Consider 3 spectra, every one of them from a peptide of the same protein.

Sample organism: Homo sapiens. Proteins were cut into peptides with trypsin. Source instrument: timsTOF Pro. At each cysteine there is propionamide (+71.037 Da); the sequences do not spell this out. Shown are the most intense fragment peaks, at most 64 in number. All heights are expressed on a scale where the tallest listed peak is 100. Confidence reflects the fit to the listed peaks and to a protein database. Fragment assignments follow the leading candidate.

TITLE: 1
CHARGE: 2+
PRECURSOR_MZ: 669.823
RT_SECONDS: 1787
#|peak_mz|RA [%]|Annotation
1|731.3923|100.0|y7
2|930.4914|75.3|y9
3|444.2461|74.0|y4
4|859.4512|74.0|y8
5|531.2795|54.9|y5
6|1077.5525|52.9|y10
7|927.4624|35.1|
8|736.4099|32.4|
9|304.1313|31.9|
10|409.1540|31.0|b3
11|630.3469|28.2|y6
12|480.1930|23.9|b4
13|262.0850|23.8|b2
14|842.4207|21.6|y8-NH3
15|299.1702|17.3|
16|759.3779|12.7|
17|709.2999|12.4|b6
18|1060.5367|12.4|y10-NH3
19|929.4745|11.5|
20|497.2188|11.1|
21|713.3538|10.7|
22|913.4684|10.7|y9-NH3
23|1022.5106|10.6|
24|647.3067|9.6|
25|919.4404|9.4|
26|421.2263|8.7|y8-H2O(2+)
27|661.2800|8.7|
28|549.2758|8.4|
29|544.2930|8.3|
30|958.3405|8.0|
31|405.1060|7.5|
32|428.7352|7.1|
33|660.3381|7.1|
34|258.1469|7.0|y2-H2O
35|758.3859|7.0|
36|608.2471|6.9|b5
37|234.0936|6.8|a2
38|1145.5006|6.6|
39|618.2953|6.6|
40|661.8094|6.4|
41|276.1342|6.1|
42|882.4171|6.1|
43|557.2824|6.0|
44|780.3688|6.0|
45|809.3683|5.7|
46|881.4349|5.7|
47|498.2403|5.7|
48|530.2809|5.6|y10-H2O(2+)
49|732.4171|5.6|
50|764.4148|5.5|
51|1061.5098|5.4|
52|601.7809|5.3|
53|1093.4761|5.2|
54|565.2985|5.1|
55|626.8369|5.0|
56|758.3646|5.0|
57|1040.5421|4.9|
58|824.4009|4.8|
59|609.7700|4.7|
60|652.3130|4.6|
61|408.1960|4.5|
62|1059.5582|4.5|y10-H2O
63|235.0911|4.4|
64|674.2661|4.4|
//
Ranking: {"SCFAQTVSPAEK": 0.99}

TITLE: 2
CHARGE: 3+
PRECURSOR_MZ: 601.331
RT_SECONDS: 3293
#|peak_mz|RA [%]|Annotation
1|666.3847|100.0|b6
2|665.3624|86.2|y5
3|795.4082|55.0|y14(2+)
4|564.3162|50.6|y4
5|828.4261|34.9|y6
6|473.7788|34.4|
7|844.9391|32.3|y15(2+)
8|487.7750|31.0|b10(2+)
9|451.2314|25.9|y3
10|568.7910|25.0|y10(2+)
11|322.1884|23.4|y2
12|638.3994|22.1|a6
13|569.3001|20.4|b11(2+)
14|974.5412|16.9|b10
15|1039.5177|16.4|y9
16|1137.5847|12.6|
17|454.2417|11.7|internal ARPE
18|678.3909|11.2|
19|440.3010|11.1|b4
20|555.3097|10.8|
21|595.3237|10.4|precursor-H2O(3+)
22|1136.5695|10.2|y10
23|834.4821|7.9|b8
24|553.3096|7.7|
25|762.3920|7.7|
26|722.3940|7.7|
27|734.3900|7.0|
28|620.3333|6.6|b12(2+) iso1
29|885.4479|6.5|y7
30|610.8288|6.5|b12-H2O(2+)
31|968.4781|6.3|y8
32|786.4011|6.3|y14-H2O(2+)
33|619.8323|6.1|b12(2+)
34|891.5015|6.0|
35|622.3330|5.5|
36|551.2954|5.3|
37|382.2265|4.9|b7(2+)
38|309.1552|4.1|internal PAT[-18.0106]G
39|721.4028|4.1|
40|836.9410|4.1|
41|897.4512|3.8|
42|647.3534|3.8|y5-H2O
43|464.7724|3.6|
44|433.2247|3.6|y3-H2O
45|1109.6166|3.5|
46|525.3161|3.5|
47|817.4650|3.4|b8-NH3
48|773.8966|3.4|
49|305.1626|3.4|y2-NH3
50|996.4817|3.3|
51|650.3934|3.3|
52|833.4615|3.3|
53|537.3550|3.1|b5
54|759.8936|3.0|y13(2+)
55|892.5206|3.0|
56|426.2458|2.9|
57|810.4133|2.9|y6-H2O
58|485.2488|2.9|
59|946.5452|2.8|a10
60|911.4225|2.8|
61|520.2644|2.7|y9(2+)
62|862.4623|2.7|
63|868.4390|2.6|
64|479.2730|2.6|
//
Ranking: {"LVARPEPAT[-18.0106]GYTLEFR": 0.90}

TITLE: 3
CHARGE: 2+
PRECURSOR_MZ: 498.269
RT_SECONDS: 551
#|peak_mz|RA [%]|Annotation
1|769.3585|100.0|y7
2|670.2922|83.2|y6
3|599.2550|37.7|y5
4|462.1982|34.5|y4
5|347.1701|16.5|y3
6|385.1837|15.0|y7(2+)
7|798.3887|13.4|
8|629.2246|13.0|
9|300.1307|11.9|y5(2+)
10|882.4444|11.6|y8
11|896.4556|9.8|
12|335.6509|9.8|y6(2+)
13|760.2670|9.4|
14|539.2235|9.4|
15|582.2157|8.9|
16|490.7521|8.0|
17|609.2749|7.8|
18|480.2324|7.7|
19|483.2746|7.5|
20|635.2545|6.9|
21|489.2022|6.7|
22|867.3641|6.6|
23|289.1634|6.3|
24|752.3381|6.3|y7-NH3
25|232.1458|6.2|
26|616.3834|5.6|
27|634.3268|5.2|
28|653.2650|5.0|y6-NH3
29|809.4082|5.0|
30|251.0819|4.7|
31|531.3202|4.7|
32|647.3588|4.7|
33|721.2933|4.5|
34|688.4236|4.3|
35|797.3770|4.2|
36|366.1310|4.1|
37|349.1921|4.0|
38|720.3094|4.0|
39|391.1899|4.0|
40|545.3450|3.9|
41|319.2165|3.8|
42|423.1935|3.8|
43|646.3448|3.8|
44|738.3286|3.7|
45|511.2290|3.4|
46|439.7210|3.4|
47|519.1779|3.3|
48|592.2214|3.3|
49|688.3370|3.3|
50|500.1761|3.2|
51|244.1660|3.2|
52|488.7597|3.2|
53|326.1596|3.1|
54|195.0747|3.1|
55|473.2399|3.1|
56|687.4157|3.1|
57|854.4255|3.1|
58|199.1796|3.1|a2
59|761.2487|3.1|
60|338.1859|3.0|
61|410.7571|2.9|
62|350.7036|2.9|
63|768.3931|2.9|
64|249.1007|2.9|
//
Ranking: {"LIVAHDDGR": 0.99}

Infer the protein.
Fascin (FSCN1, Q16658).

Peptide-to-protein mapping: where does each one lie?
LIVAHDDGR (92-100), SCFAQTVSPAEK (120-131), LVARPEPATGYTLEFR (202-217).

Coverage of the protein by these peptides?
8% (37 of 493 residues).